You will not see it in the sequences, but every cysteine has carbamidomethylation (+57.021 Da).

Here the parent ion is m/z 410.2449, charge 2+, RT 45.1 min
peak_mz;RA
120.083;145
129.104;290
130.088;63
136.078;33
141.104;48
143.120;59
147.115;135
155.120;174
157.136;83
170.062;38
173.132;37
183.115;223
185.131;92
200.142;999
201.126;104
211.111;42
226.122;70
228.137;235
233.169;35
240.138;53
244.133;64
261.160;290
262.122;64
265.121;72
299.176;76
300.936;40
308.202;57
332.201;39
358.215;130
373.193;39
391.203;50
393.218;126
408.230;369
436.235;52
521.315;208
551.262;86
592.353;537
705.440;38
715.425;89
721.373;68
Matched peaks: 120.083 immonium F | 129.104 y1-H2O | 130.088 y1-NH3 | 147.115 y1 | 157.136 int. LA-CO | 185.131 int. LA | 200.142 a2 | 211.111 b2-NH3 | 228.137 b2 | 244.133 y2-NH3 | 261.160 y2 | 262.122 int. FN | 299.176 b3 | 332.201 int. AIF | 391.203 y3-NH3 | 408.230 y3 | 521.315 y4 | 592.353 y5 | 705.440 y6
Best candidate: NLAIFNK, 99%
PTMs: none
Calculated mass: 818.4650 Da
Precursor error: +12.4 ppm
Matched intensity: 70%
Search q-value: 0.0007
Protein: 1,4-dihydroxy-2-naphthoate polyprenyltransferase (CKN69_03480, A0A7Z8G692)
Species: Carnobacterium divergens
Measured neutral mass: 818.475 Da
Stretches of unproven order: none

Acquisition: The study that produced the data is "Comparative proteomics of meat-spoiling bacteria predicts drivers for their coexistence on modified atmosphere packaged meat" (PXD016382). Conditions of this sample: material: bacterial cells; medium: meat simulation medium; time: exponential growth phase. Digested with trypsin. Spectra were recorded on Q Exactive HF-X using HCD fragmentation.